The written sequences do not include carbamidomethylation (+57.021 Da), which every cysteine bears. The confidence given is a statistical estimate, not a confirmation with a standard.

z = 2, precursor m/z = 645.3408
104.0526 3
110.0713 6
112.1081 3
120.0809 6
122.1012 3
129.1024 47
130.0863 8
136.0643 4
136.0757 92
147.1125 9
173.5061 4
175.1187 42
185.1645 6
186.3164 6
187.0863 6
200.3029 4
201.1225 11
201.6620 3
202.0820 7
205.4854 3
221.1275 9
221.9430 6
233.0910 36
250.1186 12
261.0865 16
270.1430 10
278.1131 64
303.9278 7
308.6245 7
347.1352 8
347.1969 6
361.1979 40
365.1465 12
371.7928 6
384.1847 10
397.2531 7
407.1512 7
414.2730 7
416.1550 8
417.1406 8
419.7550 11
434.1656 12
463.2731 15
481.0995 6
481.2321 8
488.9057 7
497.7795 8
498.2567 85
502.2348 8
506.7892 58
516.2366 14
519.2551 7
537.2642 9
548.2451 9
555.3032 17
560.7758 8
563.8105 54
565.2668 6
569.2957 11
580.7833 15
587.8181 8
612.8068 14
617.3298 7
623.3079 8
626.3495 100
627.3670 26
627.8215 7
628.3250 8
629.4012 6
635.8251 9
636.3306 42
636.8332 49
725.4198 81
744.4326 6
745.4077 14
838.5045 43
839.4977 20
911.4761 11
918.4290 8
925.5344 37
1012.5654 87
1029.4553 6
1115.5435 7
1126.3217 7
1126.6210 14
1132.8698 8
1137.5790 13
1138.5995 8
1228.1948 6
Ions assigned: {"y1 +R": 175.1187, "y2 +W": 361.1979, "y3 +H": 498.2567, "y4 +K": 626.3495, "y5 +V": 725.4198, "y6 +L": 838.5045, "y6(2+)": 419.7550, "y7 +S": 925.5344, "y7(2+)": 463.2731, "y8 +S": 1012.5654, "y8(2+)": 506.7892, "y9 +N": 1126.6210, "y9(2+)": 563.8105, "b2 +YN": 278.1131, "b3 +S": 365.1465, "b5 +SL": 565.2668, "y3-17": 481.2321, "y8-18(2+)": 497.7795, "y9-17(2+)": 555.3032, "b2-17": 261.0865, "b3-18": 347.1352, "b4-18": 434.1656, "b8-18": 911.4761, "a2": 250.1186, "a5": 537.2642, "prec-18(2+)": 636.3306, "prec-17(2+)": 636.8332, "int. SL": 201.1225, "int. NS": 202.0820, "Imm-H": 110.0713, "Imm-Y": 136.0757}
Interpretation: YNSSLVKHWR
Certainty: 99%
Mods: none; Elemental formula: C59H88N18O15; Mass error: -0.5 ppm; Intensity explained: 67%; Observed mass: 1288.667 Da; Order not shown by the fragments: none

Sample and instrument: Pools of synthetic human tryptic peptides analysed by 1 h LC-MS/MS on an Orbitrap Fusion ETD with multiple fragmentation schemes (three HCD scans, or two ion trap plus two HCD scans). Recorded for this sample: run type: standard. Fragmentation type: HCD. Origin: chemical peptide synthesis.